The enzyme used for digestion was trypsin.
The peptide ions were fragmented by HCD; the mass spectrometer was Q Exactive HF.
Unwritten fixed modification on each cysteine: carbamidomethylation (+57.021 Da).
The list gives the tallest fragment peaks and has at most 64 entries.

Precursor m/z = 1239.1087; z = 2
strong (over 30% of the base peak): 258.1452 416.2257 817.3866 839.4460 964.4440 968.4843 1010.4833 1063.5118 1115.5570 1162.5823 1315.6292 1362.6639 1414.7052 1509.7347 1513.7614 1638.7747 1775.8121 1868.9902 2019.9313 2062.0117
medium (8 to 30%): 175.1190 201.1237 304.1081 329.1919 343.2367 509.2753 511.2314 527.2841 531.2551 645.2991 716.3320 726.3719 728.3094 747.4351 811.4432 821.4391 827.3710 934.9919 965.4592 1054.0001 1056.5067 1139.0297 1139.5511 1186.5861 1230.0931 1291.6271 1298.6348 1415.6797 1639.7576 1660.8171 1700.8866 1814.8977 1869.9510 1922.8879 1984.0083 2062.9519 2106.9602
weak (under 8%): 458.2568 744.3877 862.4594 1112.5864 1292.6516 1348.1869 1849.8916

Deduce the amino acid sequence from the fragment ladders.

A neutral mass of 2476.203 Da follows from the precursor at m/z 1239.1087 with charge 2+.

y series, C-terminal end first, starting from the mass of water plus a proton (19.018):
y1 175.1190: +156.1012 = R
y3 329.1919: +154.0729 = tentatively G + P, order unknown
y4 416.2257: +87.0338 = S
y5 531.2551: +115.0294 = D
y6 645.2991: +114.0440 = N
y7 716.3320: +71.0329 = A
y8 817.3866: +101.0546 = T
y9 964.4440: +147.0574 = F
y10 1063.5118: +99.0678 = V
y11 1162.5823: +99.0705 = V
y12 1291.6271: +129.0448 = E
y13 1362.6639: +71.0368 = A
y14 1509.7347: +147.0708 = F
y15 1638.7747: +129.0400 = E
y17 1922.8879: +284.1132 = tentatively F + H, or H + M(+15.99), order unknown
y18 2019.9313: +97.0434 = P
y19 2106.9602: +87.0289 = S
From the last y ion up to MH+: 370.25 = a stretch that the mass alone does not identify

b ions: N-terminus first, starting mass one proton (1.007):
b2 201.1237: +200.1164 = tentatively L/I + S, or T + V, order unknown
b3 258.1452: +57.0215 = G
b5 458.2568: +200.1116 = tentatively L/I + S, or T + V, order unknown
b 839.4460: +381.1892 = a stretch that the mass alone does not identify
b 968.4843: +129.0383 = E
b 1115.5570: +147.0727 = F
b 1186.5861: +71.0291 = A
b 1315.6292: +129.0431 = E
b 1414.7052: +99.0760 = V
b 1513.7614: +99.0562 = V
b 1660.8171: +147.0557 = F

Joining the ladders at b 258.1452 and y 2106.9602: 113.11 = L/I

From these steps alone: (200.1164 Da)GLSP(284.1132 Da)EFAEVVFTANDS(154.0729 Da)R. L stands for leucine or isoleucine, which have the same mass.

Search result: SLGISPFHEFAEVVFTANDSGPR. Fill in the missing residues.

Gap 200.1164 -> SL (200.116)
Gap 284.1132 -> FH (284.127)
Gap 154.0729 -> GP (154.074)
Peptide mass: 2476.202 Da (calculated).

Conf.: 99%
Peak assignments: y1+ 175.1190; b2+ 201.1237; b3+ 258.1452; y3+ 329.1919; y4+ 416.2257; b5+ 458.2568; int(PFHE) 511.2314; y5+ 531.2551; y6+ 645.2991; y7+ 716.3320; a8+ 811.4432; y8+ 817.3866; b8-H2O+ 821.4391; b8+ 839.4460; y9+ 964.4440; b18-NH3++ 965.4592; b9+ 968.4843; y18++ 1010.4833; y19++ 1054.0001; y10+ 1063.5118; b10+ 1115.5570; y21++ 1139.0297; y11+ 1162.5823; b11+ 1186.5861; parent-H2O++ 1230.0931; y12+ 1291.6271; b12+ 1315.6292; y13+ 1362.6639; b13+ 1414.7052; y14+ 1509.7347; b14+ 1513.7614; y15+ 1638.7747; b15+ 1660.8171; y16+ 1775.8121; b17-H2O+ 1814.8977; y17+ 1922.8879; y18+ 2019.9313; b19+ 2062.0117; y19+ 2106.9602
Looks chimeric with: GSITSVQAIYVPADDLTDPAPATTFAHLDATTVLSR, 3+, precursor 1238.97. Ions: b8+ 744.3877; y7+ 747.4351; y8+ 862.4594; y16+ 1700.8866; y18+ 1868.9902; y19+ 1984.0083